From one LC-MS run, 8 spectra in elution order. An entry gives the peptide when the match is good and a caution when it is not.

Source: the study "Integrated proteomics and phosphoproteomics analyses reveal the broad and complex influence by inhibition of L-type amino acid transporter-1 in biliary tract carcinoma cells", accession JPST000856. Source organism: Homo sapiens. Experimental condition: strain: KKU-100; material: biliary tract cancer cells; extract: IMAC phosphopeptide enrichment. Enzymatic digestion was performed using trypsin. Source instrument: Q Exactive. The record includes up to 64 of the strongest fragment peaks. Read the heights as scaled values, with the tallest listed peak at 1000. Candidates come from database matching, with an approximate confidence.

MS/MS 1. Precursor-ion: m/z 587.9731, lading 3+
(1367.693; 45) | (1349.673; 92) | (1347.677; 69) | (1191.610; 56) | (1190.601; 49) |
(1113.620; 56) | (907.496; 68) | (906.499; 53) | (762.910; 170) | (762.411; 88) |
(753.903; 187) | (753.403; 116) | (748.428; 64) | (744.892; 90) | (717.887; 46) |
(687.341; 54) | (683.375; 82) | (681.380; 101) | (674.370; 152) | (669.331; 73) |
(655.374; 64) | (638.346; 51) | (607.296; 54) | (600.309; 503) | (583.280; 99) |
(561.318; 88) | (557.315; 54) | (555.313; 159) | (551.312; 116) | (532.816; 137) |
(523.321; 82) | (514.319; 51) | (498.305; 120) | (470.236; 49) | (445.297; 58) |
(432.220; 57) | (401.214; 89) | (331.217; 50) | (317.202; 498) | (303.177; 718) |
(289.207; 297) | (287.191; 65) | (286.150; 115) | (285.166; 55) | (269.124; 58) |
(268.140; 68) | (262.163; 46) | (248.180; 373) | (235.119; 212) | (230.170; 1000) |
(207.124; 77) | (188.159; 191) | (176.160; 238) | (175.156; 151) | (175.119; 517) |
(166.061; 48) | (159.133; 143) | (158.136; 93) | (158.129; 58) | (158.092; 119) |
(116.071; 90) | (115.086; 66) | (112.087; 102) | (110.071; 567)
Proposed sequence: [+229.1629]-SPHSK[+229.1629]S[+79.9663]PAEQR
Estimated probability: 99%
Modifications: a TMT 6/10/11-plex tag on the N-terminus, a TMT 6/10/11-plex tag on K5 and phosphorylation on S6; Elemental formula: C66[13C]8H123N20[15N]2O25P; Precursor mass error: -0.1 ppm; Backbone bonds with an ion: 8 of 10; Order taken from the database: P2-H3, P7-A8
Ion assignments: y1 175.119 | y2 303.177 | y3 432.220 | y5 600.309 | b1 317.202 | b3 551.312 | b4 638.346 | b5^2+ 498.305 | y1-NH3 158.092 | y2-H2O 285.166 | y2-NH3 286.150 | y5-NH3 583.280 | y6-H3PO4 669.331 | y8-H3PO4 1113.620 | y8-H3PO4^2+ 557.315 | y10-H3PO4^2+ 674.370 | b6-H3PO4^2+ 532.816 | b9-H3PO4^2+ 681.380 | a1 289.207 | a3 523.321 | precursor-H3PO4^3+ 555.313 | PH-CO internal 207.124 | PH internal 235.119 | SK[+229.1629] internal 445.297 | immonium H 110.071 | immonium R-NH3 112.087 | cleaved tag 230.170

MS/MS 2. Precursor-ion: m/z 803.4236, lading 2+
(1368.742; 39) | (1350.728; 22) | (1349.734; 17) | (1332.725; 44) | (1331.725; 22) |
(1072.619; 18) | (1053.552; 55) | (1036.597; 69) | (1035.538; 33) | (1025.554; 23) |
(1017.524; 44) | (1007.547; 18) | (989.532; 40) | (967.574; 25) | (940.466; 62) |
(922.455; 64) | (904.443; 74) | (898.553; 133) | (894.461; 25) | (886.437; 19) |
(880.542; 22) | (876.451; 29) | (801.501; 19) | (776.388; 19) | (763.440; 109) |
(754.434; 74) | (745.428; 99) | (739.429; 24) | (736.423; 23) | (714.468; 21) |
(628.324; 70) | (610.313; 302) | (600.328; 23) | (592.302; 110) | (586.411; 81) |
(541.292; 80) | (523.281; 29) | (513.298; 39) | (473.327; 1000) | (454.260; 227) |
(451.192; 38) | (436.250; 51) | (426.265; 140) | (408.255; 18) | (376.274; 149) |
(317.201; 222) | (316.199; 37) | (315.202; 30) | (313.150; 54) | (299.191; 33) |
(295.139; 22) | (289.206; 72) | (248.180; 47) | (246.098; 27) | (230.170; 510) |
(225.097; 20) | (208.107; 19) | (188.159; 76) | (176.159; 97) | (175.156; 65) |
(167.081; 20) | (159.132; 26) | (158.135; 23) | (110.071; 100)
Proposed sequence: [+229.1629]-SHSS[+79.9663]PSQIPK[+229.1629]
Estimated probability: 99%
Modifications: a TMT 6/10/11-plex tag on the N-terminus, phosphorylation on S4 and a TMT 6/10/11-plex tag on K10; Elemental formula: C61[13C]8H115N16[15N]2O23P; Precursor mass error: -0.2 ppm; Backbone bonds with an ion: 9 of 9; Order taken from the database: none
Ion assignments: y1 376.274 | y2 473.327 | y3 586.411 | y4 714.468 | y5 801.501 | y6 898.553 | b1 317.201 | b2 454.260 | b3 541.292 | y6-H2O 880.542 | y7-H3PO4 967.574 | b2-H2O 436.250 | b3-H2O 523.281 | b4-H3PO4 610.313 | b7-H3PO4 922.455 | b8-H3PO4 1035.538 | a1 289.206 | a2 426.265 | a3 513.298 | precursor-H3PO4^2+ 754.434 | HS internal 225.097 | PSQ-H2O internal 295.139 | PSQ internal 313.150 | immonium H 110.071 | cleaved tag 230.170

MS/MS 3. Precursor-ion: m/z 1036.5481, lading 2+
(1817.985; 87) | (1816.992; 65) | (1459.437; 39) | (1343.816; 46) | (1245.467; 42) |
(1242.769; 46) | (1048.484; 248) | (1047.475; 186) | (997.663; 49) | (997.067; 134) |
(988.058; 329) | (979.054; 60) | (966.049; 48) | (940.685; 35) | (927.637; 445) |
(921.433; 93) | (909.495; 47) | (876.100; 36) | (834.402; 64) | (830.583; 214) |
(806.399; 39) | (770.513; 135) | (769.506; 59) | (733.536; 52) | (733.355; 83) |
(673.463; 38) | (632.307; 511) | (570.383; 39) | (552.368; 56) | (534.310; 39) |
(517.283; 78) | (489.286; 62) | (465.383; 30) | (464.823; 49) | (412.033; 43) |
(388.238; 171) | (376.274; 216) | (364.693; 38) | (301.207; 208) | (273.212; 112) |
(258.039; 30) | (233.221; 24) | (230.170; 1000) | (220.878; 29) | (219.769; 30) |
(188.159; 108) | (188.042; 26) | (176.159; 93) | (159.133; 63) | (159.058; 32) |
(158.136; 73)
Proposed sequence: [+229.1629]-ASEDTTSGS[+79.9663]PPK[+229.1629]K[+229.1629]
Estimated probability: 98%
Modifications: a TMT 6/10/11-plex tag on the N-terminus, phosphorylation on S9, a TMT 6/10/11-plex tag on K12 and a TMT 6/10/11-plex tag on K13; Elemental formula: C77[13C]12H150N18[15N]3O32P; Precursor mass error: +0.5 ppm; Backbone bonds with an ion: 11 of 12; Order taken from the database: G8-S9
Ion assignments: y1 376.274 | y2 733.536 | y3 830.583 | y4 927.637 | b1 301.207 | b2 388.238 | b3 517.283 | b4 632.307 | b5 733.355 | b6 834.402 | b7 921.433 | b9-H3PO4 1047.475 | a1 273.212 | a3 489.286 | PPK[+229.1629] internal 552.368 | cleaved tag 230.170

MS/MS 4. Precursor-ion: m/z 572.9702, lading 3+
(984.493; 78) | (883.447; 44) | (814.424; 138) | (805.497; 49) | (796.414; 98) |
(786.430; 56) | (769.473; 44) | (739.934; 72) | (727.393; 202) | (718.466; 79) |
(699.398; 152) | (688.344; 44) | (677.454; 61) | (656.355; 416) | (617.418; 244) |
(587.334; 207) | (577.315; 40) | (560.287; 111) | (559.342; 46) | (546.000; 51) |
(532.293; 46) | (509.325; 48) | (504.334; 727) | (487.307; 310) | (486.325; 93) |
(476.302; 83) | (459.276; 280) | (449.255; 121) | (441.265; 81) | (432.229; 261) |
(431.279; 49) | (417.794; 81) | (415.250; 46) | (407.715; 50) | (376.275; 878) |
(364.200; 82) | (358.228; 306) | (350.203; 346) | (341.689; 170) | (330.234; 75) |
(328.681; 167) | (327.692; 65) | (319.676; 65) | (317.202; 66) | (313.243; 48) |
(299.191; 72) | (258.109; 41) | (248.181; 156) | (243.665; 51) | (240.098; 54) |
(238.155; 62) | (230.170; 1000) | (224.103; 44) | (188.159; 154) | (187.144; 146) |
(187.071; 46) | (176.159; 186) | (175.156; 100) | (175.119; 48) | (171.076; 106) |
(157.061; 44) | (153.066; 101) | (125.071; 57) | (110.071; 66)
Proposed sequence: [+229.1629]-QTQS[+79.9663]ASSTLQK[+229.1629]
Estimated probability: 99%
Modifications: a TMT 6/10/11-plex tag on the N-terminus, phosphorylation on S4 and a TMT 6/10/11-plex tag on K11; Elemental formula: C63[13C]8H124N17[15N]2O27P; Precursor mass error: +1.6 ppm; Backbone bonds with an ion: 8 of 10; Order taken from the database: S4-S6
Ion assignments: y1 376.275 | y2 504.334 | y3 617.418 | y4 718.466 | y5 805.497 | b1 358.228 | b2 459.276 | b3 587.334 | y2-H2O 486.325 | y2-NH3 487.307 | b2-H2O 441.265 | b4-H3PO4 656.355 | b5-H3PO4 727.393 | b6-H3PO4 814.424 | a1 330.234 | a2 431.279 | a3 559.342 | cleaved tag 230.170

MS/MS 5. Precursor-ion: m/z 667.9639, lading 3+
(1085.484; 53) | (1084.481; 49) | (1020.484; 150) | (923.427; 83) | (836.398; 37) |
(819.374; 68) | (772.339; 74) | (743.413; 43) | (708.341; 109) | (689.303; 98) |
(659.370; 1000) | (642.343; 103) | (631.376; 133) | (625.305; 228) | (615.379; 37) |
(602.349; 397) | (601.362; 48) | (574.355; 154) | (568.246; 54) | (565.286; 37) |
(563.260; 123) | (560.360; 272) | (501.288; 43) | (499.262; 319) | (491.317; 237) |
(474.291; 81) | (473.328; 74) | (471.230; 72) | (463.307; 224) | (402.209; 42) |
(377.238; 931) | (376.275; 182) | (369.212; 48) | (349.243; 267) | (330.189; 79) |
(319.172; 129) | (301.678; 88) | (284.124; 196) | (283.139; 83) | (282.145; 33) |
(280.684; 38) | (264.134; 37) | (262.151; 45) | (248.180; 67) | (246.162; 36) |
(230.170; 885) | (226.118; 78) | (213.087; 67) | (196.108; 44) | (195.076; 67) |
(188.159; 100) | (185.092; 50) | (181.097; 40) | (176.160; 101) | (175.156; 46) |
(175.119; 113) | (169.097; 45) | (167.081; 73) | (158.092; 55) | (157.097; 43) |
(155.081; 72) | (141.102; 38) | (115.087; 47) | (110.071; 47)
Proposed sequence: [+229.1629]-FPQGPPSQM[+15.9949]GS[+79.9663]PM[+15.9949]GSR
Estimated probability: 95%
Modifications: a TMT 6/10/11-plex tag on the N-terminus, oxidation on M9, phosphorylation on S11 and oxidation on M13; Elemental formula: C78[13C]4H130N22[15N]O29PS2; Precursor mass error: +0.5 ppm; Backbone bonds with an ion: 8 of 15; Order taken from the database: P5-S11, P12-M13
Ion assignments: y1 175.119 | y2 262.151 | y3 319.172 | y5 563.260 | b1 377.238 | b2 474.291 | b3 602.349 | b4 659.370 | y1-NH3 158.092 | y4-CH4SO 402.209 | y5-CH4SO 499.262 | y7-H3PO4 689.303 | b4-NH3 642.343 | a1 349.243 | a3 574.355 | a4 631.376 | GP internal 155.081 | PS-CO internal 157.097 | PS-H2O internal 167.081 | PS internal 185.092 | PQ internal 226.118 | PPS-H2O internal 264.134 | PPS internal 282.145 | PQG internal 283.139 | cleaved tag 230.170

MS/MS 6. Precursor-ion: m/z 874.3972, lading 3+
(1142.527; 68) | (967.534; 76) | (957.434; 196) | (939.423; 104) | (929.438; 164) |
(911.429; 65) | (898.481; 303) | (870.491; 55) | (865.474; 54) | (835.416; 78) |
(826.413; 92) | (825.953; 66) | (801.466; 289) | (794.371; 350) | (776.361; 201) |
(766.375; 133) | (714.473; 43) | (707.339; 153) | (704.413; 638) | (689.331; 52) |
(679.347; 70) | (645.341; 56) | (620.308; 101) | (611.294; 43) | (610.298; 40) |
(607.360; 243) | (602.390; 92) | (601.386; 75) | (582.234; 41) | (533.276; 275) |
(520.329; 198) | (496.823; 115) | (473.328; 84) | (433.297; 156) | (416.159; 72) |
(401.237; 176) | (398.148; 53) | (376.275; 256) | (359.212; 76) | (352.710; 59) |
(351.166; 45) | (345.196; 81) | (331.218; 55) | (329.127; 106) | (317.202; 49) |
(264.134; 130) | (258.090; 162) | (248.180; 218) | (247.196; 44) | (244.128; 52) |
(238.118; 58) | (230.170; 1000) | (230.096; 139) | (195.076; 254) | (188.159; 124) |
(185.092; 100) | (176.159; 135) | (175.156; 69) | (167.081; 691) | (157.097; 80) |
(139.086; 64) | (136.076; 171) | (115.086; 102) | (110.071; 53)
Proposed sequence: [+229.1629]-STDSSSYPSPC[+57.0215]ASPS[+79.9663]PPSSGK[+229.1629]
Estimated probability: 75%
Next best: [+229.1629]-STDSSSYPSPC[+57.0215]AS[+79.9663]PSPPSSGK[+229.1629] (prob. 10%); [+229.1629]-STDSSSYPS[+79.9663]PC[+57.0215]ASPSPPSSGK[+229.1629] (prob. 10%)
The fragments leave the site open.
Ion assignments, taking the likeliest candidate: y1 376.275 | y2 433.297 | y3 520.329 | y4 607.360 | y5 704.413 | y5^2+ 352.710 | y6 801.466 | y6^2+ 401.237 | b1 317.202 | b3 533.276 | b4 620.308 | b5 707.339 | b6 794.371 | b7 957.434 | y7-H3PO4 870.491 | y8-H3PO4 967.534 | b5-H2O 689.331 | b6-H2O 776.361 | b7-H2O 939.423 | a5 679.347 | a6 766.375 | a7 929.438 | PS-CO internal 157.097 | PS-H2O internal 167.081 | PS internal 185.092 | PC[+57.0215]-CO internal 230.096 | PC[+57.0215] internal 258.090 | PC[+57.0215]A internal 329.127 | SPC[+57.0215]A internal 416.159 | immonium Y 136.076 | cleaved tag 230.170

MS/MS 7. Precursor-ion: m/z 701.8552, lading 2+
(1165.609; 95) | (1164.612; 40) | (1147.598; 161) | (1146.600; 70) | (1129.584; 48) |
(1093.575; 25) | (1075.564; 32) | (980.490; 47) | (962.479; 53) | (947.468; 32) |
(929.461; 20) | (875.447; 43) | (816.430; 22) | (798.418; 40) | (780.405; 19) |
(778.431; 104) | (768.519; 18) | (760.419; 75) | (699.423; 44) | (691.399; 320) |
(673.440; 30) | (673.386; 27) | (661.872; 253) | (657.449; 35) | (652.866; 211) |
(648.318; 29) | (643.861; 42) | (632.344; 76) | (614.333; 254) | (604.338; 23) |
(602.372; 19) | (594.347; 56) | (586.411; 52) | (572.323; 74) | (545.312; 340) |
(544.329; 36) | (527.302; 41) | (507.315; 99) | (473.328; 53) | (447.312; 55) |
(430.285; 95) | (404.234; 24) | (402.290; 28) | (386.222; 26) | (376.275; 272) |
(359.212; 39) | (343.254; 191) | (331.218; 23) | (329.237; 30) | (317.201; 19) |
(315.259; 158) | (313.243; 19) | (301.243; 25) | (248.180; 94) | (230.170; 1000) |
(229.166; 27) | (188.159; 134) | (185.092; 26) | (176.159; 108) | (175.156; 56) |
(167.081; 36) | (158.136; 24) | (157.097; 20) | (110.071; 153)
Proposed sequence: [+229.1629]-LSDS[+79.9663]PSMK[+229.1629]
Estimated probability: 99%
Modifications: a TMT 6/10/11-plex tag on the N-terminus, phosphorylation on S4 and a TMT 6/10/11-plex tag on K8; Elemental formula: C51[13C]8H102N11[15N]2O21PS; Precursor mass error: -1.6 ppm; Backbone bonds with an ion: 7 of 7; Order taken from the database: none
Ion assignments: y1 376.275 | y2 507.315 | y3 594.347 | y4 691.399 | b1 343.254 | b2 430.285 | b3 545.312 | y4-H2O 673.386 | y5-H3PO4 760.419 | y6-H3PO4 875.447 | y7-H3PO4 962.479 | b3-H2O 527.302 | b4-H3PO4 614.333 | b6-H3PO4 798.418 | b7-H3PO4 929.461 | a1 315.259 | a2 402.290 | precursor-H3PO4^2+ 652.866 | PS-CO internal 157.097 | PS-H2O internal 167.081 | PS internal 185.092 | cleaved tag 230.170

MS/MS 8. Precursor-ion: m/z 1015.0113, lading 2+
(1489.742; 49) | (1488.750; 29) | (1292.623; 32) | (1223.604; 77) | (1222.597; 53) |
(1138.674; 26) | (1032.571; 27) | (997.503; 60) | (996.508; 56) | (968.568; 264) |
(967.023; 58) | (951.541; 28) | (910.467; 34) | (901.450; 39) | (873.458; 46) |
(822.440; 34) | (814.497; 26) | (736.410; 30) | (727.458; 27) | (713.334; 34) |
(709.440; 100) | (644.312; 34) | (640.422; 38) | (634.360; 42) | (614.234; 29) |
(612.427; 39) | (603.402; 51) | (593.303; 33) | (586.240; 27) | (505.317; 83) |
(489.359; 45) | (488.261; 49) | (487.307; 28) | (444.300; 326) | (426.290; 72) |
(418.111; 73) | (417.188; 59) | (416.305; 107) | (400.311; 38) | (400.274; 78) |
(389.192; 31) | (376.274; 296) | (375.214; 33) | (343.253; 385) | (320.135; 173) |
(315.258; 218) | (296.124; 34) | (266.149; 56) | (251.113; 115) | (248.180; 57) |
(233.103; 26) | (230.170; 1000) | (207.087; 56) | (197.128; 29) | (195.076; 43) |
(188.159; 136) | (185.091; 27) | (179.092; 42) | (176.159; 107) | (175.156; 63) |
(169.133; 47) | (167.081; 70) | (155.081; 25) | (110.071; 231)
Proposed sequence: [+229.1629]-LTPVS[+79.9663]PESSSTEEK[+229.1629]
Estimated probability: 99%
Modifications: a TMT 6/10/11-plex tag on the N-terminus, phosphorylation on S5 and a TMT 6/10/11-plex tag on K14; Elemental formula: C78[13C]8H144N17[15N]2O34P; Precursor mass error: +0.5 ppm; Backbone bonds with an ion: 9 of 13; Order taken from the database: P3-V4, P6-E7, S10-T11
Ion assignments: y1 376.274 | y2 505.317 | y3 634.360 | y5 822.440 | y7 996.508 | y9 1222.597 | b1 343.253 | b2 444.300 | b4 640.422 | y2-H2O 487.307 | b2-H2O 426.290 | b5-H3PO4 709.440 | a1 315.258 | a2 416.305 | a4 612.427 | cleaved tag 230.170 | y7 isotope 997.503 | y9 isotope 1223.604